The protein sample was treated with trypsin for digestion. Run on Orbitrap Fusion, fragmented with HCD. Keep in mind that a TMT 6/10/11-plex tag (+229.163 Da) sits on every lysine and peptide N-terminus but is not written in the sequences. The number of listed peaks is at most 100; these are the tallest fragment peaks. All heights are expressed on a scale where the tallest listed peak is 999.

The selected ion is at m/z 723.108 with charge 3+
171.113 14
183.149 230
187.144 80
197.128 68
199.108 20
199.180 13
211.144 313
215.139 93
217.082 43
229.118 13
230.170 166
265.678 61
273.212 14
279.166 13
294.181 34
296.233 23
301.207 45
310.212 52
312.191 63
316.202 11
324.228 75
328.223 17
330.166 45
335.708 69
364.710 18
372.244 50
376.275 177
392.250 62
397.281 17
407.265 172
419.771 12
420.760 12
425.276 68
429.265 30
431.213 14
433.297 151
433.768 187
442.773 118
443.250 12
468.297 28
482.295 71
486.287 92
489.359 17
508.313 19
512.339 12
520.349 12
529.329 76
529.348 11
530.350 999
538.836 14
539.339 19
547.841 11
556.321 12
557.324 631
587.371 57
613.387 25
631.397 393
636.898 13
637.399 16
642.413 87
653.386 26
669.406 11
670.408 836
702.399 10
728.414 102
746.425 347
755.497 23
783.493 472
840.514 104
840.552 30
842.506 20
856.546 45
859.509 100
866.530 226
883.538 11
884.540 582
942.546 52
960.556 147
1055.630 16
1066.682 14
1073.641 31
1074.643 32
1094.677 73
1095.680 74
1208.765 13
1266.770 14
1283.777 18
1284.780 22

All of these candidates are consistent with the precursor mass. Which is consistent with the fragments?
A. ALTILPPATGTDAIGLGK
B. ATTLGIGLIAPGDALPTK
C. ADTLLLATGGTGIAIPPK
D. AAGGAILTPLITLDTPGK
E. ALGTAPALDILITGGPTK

D, which is AAGGAILTPLITLDTPGK. Number of matched b and y ions: 3 for A, 3 for B, 3 for C, 20 for D and 5 for E.

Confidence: 0.99
Marked peaks: 171.11 [int(TP-CO)], 183.15 [int(PL-CO)], 187.14 [int(LT-CO)], 197.13 [int(LT-H2O)], 199.11 [int(TP)], 211.14 [int(PL)], 215.14 [int(LT)], 217.08 [int(DT)], 229.12 [int(LD)], 230.17 [tag ion], 265.68 [y3++], 273.21 [a1+], 294.18 [int(LTP-H2O)], 301.21 [b1+], 310.21 [int(ILT-H2O)], 312.19 [int(LTP)], 316.20 [y4++], 324.23 [int(PLI)], 328.22 [int(ILT)], 330.17 [int(TLD)], 364.71 [y5-H2O++], 372.24 [b2+], 376.28 [y1+], 425.28 [int(ILTP)], 429.27 [b3+], 431.21 [int(TLDT)], 433.30 [y2+], 443.25 [int(ITLD)], 486.29 [b4+], 512.34 [y3-H2O+], 529.33 [a5+], 530.35 [y3+], 557.32 [b5+], 613.39 [y4-H2O+], 631.40 [y4+], 642.41 [a6+], 653.39 [int(PLITLD)], 670.41 [b6+], 728.41 [y5-H2O+], 746.43 [y5+], 755.50 [a7+], 783.49 [b7+], 856.55 [a8+], 859.51 [y6+], 866.53 [b8-H2O+], 884.54 [b8+], 942.55 [y7-H2O+], 960.56 [y7+], 1055.63 [y8-H2O+], 1066.68 [a10+], 1073.64 [y8+], 1074.64 [y8+ M+1], 1094.68 [b10+], 1095.68 [b10+ M+1], 1283.78 [y10+], 1284.78 [y10+ M+1]